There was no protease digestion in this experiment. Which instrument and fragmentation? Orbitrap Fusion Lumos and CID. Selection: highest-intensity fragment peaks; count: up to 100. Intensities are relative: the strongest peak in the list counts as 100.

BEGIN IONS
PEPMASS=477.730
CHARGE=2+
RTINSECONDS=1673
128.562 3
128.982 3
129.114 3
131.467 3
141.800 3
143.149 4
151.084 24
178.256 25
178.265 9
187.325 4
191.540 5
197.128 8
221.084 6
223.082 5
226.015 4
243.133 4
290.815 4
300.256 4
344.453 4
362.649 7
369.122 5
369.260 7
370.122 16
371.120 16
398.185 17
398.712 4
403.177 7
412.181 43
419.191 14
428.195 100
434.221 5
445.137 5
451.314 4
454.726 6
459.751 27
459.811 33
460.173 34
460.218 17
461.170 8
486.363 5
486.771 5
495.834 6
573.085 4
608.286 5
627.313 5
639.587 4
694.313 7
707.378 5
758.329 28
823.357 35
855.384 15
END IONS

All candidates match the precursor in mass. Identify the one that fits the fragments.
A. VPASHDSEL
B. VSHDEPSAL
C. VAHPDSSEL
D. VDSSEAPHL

Option: A; peptide: VPASHDSEL. The number of matched b and y ions is 7 for A, 4 for B, 5 for C and 4 for D.

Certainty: probable
Peak labels:
| m/z | ion |
|---|---|
| 197.128 | b2 |
| 243.133 | y2-H2O |
| 403.177 | b8-H2O 2+ |
| 412.181 | b8 2+ |
| 419.191 | y8-H2O 2+ |
| 428.195 | y8 2+ |
| 694.313 | b7 |
| 758.329 | y7 |
| 823.357 | b8 |
| 855.384 | y8 |